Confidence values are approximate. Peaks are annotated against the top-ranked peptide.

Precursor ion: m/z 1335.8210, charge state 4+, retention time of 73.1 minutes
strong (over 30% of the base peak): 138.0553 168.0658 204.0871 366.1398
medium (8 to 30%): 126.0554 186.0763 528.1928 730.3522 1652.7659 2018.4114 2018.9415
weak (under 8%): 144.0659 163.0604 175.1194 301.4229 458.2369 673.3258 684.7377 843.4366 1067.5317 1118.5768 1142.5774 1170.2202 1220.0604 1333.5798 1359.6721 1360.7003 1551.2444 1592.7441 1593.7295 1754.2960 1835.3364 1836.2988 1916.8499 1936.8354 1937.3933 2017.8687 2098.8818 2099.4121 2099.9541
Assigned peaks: 204.0871 [HexNAc oxonium], 138.0553 [HexNAc fragment oxonium], 168.0658 [HexNAc-2H2O oxonium], 366.1398 [HexHexNAc oxonium], 186.0763 [HexNAc-H2O oxonium], 528.1928 [Hex2HexNAc oxonium], 1652.7659 [Y1^2+], 730.3522 [y(8)], 1754.2960 [Y2^2+], 458.2369 [y(4)], 175.1194 [y(1)], 144.0659 [HexNAc fragment oxonium], 843.4366 [y(9)], 673.3258 [y(7)], 1835.3364 [Y3^2+], 1592.7441 [y(15)], 1551.2444 [Y0^2+]
Proposed peptides:
* SSFDTGSIVHHNINSSLEFWLGSGAPADR carrying about 2239 Da of N-glycan of unsettled composition | 90%
Observed mass: 5339.255 Da

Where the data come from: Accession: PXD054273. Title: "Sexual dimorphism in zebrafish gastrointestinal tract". Sampled organism(s): Danio rerio. Proteins were digested with trypsin. Acquisition details: instrument Q Exactive HF, fragmentation HCD.